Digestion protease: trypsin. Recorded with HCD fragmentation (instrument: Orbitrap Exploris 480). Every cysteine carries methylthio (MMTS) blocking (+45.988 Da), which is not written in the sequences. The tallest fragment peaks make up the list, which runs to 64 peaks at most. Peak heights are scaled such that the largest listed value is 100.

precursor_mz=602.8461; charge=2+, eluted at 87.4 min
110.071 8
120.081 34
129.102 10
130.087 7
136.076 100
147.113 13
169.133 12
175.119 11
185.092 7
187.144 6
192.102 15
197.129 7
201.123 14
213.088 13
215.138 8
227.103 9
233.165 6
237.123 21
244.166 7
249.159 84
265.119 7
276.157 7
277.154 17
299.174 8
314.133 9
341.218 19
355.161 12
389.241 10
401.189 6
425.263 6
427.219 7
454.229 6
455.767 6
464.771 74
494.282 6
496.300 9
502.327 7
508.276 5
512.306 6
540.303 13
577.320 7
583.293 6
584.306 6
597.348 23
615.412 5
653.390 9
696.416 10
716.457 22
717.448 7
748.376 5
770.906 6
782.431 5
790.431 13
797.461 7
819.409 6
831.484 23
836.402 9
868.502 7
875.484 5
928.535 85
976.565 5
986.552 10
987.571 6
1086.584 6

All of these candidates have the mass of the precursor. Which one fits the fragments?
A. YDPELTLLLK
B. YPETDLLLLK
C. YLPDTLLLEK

C: YLPDTLLLEK. The b and y ion matches total 1 for A, 1 for B and 10 for C.

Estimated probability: 99%
Matched peaks: 147.11: y1, 276.16: y2, 389.24: y3, 502.33: y4, 615.41: y5, 716.46: y6, 831.48: y7, 928.54: y8, 464.77: y8(2+), 277.15: b2, 129.10: y1-H2O, 130.09: y1-NH3, 455.77: y8-H2O(2+), 512.31: y9-H2O(2+), 249.16: a2, 185.09: internal PD-CO, 187.14: internal TL-CO, 197.13: internal TL-H2O, 213.09: internal PD, 215.14: internal TL, 314.13: internal PDT, 427.22: internal LPDT, 540.30: internal PDTLL, 653.39: internal PDTLLL, 136.08: imm Y
Probable second peptide in the scan: YTPEQVAM[Oxidation]ATVTALHR/3 at m/z 601.97, with 175.12: y1, 265.12: b2, 425.26: y3, 496.30: y4, 597.35: y5, 696.42: y6, 797.46: y7, 868.50: y8